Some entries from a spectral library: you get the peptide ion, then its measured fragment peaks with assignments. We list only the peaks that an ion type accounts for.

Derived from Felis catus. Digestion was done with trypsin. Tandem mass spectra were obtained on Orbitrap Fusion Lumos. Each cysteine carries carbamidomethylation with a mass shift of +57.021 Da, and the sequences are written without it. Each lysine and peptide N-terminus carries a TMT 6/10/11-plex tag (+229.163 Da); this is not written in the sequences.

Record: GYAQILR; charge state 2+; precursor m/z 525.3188
<pre>
  101.071, 3% [Imm-Q]
  112.087, 3% [Imm-R-NH3]
  158.092, 8% [y1-NH3]
  175.118, 60% [y1]
  230.170, 19% [tag ion]
  271.176, 15% [y2-NH3]
  287.191, 5% [b1]
  288.202, 3% [y2]
  384.259, 3% [y3-NH3]
  401.286, 3% [y3]
  422.259, 5% [a2]
  450.254, 12% [b2]
  516.313, 5% [p-H2O 2+]
  521.291, 26% [b3]
  529.344, 3% [y4]
  600.381, 7% [y5]
  621.354, 8% [a4]
  649.348, 100% [b4]
  734.437, 15% [a5]
  745.406, 4% [b5-NH3]
  762.431, 66% [b5]
  847.518, 4% [a6]
  875.508, 24% [b6]
</pre>
ID confidence: 0.99

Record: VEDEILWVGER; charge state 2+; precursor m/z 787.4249
<pre>
  159.091, 38% [Imm-W]
  175.118, 41% [y1]
  230.169, 100% [tag ion]
  301.242, 22% [a1]
  329.237, 16% [b1]
  344.154, 16% [y3-NH3]
  443.223, 11% [y4-NH3]
  573.306, 46% [b3]
  702.347, 51% [b4]
  759.409, 20% [y6]
  778.413, 26% [p-H2O 2+]
  815.429, 46% [b5]
  872.493, 10% [y7]
  928.512, 74% [b6]
  1001.537, 49% [y8]
  1114.591, 14% [b7]
  1116.563, 19% [y9]
  1245.604, 25% [y10]
  1270.678, 12% [b9]
</pre>
ID confidence: 0.99

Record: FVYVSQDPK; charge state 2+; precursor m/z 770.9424
<pre>
  230.169, 30% [tag ion]
  349.243, 6% [a1]
  376.274, 10% [y1]
  377.237, 20% [b1]
  448.309, 4% [a2]
  473.327, 100% [y2]
  476.305, 17% [b2]
  588.353, 4% [y3]
  639.368, 22% [b3]
  710.440, 3% [a4]
  738.436, 12% [b4]
  803.444, 5% [y5]
  825.463, 3% [b5]
  902.512, 4% [y6]
  953.519, 3% [b6]
  1065.574, 4% [y7]
  1068.552, 37% [b7]
  1164.639, 4% [y8]
</pre>
ID confidence: 0.99

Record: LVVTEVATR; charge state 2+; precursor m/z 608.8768
<pre>
  175.118, 63% [y1]
  230.169, 100% [tag ion]
  259.139, 36% [y2-NH3]
  315.258, 36% [a1]
  330.172, 10% [y3-NH3]
  343.252, 53% [b1]
  442.320, 48% [b2]
  446.270, 51% [y4]
  541.388, 32% [b3]
  642.433, 18% [b4]
  676.359, 26% [y6]
  771.477, 97% [b5]
  775.426, 54% [y7]
  870.544, 41% [b6]
  874.492, 88% [y8]
  941.578, 47% [b7]
  1042.629, 17% [b8]
</pre>
ID confidence: 0.99